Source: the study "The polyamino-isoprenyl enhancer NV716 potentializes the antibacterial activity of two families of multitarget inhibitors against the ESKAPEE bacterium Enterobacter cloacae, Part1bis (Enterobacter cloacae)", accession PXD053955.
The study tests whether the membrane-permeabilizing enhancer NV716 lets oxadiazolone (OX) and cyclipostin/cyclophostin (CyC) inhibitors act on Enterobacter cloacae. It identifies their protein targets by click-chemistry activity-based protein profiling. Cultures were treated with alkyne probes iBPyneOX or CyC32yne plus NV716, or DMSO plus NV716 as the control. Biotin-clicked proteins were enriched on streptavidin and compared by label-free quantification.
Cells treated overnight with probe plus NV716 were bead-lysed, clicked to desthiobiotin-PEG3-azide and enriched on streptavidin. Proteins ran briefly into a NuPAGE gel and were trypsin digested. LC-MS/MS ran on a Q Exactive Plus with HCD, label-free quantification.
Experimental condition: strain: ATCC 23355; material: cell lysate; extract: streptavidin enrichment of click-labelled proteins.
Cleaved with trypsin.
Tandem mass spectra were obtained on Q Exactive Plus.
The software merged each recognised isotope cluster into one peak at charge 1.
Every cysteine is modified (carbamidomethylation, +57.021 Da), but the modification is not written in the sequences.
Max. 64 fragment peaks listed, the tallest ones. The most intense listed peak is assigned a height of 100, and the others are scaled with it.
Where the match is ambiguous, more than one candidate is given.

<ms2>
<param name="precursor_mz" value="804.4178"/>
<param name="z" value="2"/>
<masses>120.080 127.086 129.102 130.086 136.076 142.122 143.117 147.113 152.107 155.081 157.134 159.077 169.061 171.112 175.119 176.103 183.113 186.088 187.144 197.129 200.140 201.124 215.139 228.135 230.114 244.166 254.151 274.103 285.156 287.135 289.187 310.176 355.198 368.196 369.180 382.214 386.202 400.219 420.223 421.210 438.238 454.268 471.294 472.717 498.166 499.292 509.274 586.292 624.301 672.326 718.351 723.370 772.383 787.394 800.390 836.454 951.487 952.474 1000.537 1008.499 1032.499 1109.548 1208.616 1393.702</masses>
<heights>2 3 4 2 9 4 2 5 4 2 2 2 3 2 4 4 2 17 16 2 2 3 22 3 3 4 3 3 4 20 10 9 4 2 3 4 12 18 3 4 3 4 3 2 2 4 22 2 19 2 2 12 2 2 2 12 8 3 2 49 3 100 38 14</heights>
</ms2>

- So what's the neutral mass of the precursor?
  A neutral mass of 1606.821 Da follows from (m/z − 1.00728) × 2.

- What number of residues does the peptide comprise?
  Peptide length = 15 residues.

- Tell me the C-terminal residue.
  Lysine (K).

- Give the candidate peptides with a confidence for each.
  LTGQVTGDIVDAQYK
Probability correct: 99%

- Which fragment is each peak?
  {"129.102": "y1-H2O", "130.086": "y1-NH3", "136.076": "Imm-Y", "147.113": "y1", "159.077": "internal TG", "183.113": "internal VT-H2O", "186.088": "internal GQ", "187.144": "a2", "197.129": "b2-H2O", "200.140": "internal QV-CO", "201.124": "internal VT", "215.139": "b2", "228.135": "internal QV", "244.166": "a3", "254.151": "b3-H2O", "274.103": "internal TGD", "285.156": "internal GQV", "287.135": "internal TGQ", "310.176": "y2", "382.214": "b4-H2O", "386.202": "internal TGQV", "400.219": "b4", "420.223": "y3-H2O", "421.210": "y3-NH3", "438.238": "y3", "471.294": "a5", "499.292": "b5", "509.274": "y4", "624.301": "y5", "723.370": "y6", "772.383": "b8", "836.454": "y7", "951.487": "y8", "1008.499": "y9", "1109.548": "y10", "1208.616": "y11", "1393.702": "y13"}